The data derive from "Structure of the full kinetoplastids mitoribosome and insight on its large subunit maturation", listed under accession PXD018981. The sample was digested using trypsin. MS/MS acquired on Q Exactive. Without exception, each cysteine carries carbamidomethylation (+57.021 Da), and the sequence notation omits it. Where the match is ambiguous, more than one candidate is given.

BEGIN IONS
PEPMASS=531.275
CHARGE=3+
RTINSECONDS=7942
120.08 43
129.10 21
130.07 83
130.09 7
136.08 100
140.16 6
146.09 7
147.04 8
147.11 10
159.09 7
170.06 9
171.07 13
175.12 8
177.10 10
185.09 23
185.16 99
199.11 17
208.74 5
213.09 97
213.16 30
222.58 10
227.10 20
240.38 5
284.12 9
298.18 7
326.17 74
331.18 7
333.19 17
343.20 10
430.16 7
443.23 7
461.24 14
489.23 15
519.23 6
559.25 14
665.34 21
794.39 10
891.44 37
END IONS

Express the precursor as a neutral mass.
With 1.00728 as the proton mass, (m/z − 1.00728) × 3 = 1590.803 Da.

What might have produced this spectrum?
IVPDLYPEGFQWK
Confidence in the match: near certain, 99%
Other possibilities: nothing close

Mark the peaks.
136.08: Y immonium; 185.16: a(2); 213.09: internal PD; 326.17: internal PDL; 120.08: F immonium; 891.44: y(7); 213.16: b(2); 185.09: internal PD-CO; 665.34: y(5); 129.10: y(1)-H2O; 227.10: internal PE; 199.11: internal PE-CO; 333.19: y(2); 489.23: internal PDLY; 559.25: internal PEGFQ; 794.39: y(6); 147.11: y(1); 284.12: internal PEG; 159.09: W immonium; 130.09: y(1)-NH3; 519.23: y(8)-NH3++

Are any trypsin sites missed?
No missed sites.

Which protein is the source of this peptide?
Uncharacterized protein (LtaPh_3618400, A0A640KW77, Leishmania tarentolae), residues 95 to 107; number of other genes with the same peptide: 3.